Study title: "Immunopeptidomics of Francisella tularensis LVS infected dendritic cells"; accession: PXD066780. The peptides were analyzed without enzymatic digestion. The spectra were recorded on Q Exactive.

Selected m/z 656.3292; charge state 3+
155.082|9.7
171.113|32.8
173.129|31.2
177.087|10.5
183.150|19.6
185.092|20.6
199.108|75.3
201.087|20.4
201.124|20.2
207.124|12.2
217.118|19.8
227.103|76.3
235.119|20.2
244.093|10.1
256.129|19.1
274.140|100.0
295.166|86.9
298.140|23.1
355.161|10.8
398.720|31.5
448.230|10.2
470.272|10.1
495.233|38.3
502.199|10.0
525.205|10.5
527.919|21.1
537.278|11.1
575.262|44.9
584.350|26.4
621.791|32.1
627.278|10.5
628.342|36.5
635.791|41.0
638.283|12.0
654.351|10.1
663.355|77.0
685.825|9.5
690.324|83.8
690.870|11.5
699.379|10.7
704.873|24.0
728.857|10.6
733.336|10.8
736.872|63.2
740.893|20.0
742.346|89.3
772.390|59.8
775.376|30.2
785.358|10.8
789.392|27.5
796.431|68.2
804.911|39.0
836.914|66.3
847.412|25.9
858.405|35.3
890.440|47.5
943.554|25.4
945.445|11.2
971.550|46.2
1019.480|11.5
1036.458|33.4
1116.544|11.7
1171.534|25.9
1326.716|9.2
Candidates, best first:
  VTNLRKMGAPEAGM[+15.9949]AEYL (90%)
Modified residues: oxidation on M14 | Chemical formula: C84H139N23O27S2 | Precursor mass error: +0.3 ppm | Matched intensity: 28% | Cleavages seen: 7 of 17 | Observed mass: 1965.966 Da
Fragment matches: y2 295.166, b13^2 663.355, b16^2 836.914, b14^2 736.872, b15^2 772.390, b9 971.550, a2 173.129, b5 584.350, a9 943.554, b3-17 298.140, b2 201.124, int(GAPE) 355.161, b13-18^2 654.351, int(PEAGM[+15.9949]) 502.199